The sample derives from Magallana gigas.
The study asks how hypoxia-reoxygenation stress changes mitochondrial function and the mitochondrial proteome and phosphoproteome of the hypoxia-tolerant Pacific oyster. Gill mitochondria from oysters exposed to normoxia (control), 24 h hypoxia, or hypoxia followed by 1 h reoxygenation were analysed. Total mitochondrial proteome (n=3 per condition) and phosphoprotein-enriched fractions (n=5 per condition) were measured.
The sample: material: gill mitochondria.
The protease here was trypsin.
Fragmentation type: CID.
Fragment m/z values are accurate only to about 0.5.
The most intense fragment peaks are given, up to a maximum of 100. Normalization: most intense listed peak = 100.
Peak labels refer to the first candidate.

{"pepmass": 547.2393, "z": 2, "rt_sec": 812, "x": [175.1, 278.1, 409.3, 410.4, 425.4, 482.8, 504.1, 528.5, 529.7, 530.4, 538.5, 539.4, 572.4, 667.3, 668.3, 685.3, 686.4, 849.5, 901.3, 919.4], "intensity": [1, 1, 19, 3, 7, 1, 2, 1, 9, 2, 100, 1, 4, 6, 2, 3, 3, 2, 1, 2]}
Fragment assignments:
y1 175.1
y3 409.3
y3 iso1 410.4
y6^2 425.4
b4-H2O 504.1
parent-H2O^2 538.5
y4 572.4
b5-H2O 667.3
b5 685.3
y6 849.5
b7 919.4
Proposed peptide: EDYNYPHR
Certainty: firm, 99%
Bond coverage: 4 of 7; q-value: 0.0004; Order not shown by the fragments: E1-D2, Y3-N4, P6-H7